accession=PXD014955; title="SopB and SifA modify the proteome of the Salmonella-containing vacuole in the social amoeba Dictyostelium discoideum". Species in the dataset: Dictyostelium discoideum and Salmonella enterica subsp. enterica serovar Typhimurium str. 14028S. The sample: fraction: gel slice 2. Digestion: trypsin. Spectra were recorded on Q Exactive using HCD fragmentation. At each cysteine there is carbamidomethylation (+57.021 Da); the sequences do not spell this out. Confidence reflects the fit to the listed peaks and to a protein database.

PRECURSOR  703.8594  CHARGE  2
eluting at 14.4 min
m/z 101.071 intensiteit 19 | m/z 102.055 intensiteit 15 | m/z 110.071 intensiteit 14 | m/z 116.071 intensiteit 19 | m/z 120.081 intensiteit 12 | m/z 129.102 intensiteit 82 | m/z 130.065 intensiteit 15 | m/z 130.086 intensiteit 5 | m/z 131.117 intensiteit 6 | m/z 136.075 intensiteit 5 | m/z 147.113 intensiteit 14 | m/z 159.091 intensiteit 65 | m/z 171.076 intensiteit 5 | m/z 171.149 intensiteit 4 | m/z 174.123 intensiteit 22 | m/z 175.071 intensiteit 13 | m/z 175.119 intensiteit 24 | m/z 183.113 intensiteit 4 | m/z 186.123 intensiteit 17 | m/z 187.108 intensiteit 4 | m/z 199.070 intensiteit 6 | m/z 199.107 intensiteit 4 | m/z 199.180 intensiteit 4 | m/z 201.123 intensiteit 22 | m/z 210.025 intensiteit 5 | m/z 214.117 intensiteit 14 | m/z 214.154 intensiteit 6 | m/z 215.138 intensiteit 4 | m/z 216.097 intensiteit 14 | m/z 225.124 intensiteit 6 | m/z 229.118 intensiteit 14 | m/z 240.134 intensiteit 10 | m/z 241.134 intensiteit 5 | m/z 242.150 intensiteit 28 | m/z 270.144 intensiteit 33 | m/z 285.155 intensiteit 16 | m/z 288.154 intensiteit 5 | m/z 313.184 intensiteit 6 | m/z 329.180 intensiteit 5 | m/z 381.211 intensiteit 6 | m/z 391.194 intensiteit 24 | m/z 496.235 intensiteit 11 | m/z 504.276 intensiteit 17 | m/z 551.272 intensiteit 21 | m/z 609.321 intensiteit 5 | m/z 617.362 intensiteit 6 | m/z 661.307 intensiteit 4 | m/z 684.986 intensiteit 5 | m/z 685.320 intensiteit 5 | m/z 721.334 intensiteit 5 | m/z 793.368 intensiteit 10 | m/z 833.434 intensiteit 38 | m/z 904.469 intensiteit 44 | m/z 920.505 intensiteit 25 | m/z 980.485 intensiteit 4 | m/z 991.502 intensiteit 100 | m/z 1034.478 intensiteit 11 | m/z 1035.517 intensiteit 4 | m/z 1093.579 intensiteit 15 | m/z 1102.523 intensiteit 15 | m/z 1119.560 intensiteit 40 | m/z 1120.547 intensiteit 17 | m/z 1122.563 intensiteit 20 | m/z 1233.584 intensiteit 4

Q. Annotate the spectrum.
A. 175.119 y1; 391.194 y3; 504.276 y4; 617.362 y5; 833.434 y7; 904.469 y8; 991.502 y9; 1119.560 y10; 175.071 b2; 288.154 b3; 270.144 b3-H2O; 329.180 internal-SIQ; 101.071 Imm-Q; 102.055 Imm-E

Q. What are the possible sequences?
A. SSIQSAESLLSER
Confidence: confident, 99%

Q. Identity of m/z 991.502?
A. Peak at m/z 991.502, assigned y9: the last 9 residues (SAESLLSER), charge 1+.